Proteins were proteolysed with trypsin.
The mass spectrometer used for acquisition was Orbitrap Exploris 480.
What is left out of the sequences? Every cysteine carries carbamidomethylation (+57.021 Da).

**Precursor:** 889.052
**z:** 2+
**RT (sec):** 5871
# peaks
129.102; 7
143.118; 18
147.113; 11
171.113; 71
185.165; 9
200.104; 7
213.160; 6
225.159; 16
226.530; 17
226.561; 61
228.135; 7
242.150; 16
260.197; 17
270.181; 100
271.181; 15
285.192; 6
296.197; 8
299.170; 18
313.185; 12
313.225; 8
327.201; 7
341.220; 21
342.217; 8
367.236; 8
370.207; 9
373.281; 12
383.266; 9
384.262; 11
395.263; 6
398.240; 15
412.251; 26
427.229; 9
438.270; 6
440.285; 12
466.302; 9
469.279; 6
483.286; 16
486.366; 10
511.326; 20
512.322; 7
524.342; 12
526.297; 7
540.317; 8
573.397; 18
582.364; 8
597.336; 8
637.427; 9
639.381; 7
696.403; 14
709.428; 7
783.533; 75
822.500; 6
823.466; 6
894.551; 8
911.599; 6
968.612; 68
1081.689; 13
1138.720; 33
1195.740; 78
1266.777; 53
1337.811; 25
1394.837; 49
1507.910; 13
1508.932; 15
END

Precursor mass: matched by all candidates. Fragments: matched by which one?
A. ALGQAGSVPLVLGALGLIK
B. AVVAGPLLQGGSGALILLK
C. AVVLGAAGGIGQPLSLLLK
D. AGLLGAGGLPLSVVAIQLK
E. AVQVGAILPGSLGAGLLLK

The answer is C.

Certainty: 99%
Peak annotations: 129.102 -> y1-H2O, 143.118 -> a2, 147.113 -> y1, 171.113 -> b2, 185.165 -> VL-CO internal, 200.104 -> GAA internal, 213.160 -> VL internal, 228.135 -> GGI internal, 242.150 -> LGA internal, 260.197 -> y2, 270.181 -> b3, 299.170 -> IGQ internal, 313.185 -> LGAA internal, 341.220 -> VLGA internal, 373.281 -> y3, 383.266 -> b4, 440.285 -> b5, 486.366 -> y4, 511.326 -> b6, 524.342 -> PLSLL internal, 573.397 -> y5, 582.364 -> b7, 637.427 -> PLSLLL internal, 639.381 -> b8, 696.403 -> b9, 783.533 -> y7, 911.599 -> y8, 968.612 -> y9, 1081.689 -> y10, 1138.720 -> y11, 1195.740 -> y12, 1266.777 -> y13, 1337.811 -> y14, 1394.837 -> y15, 1507.910 -> y16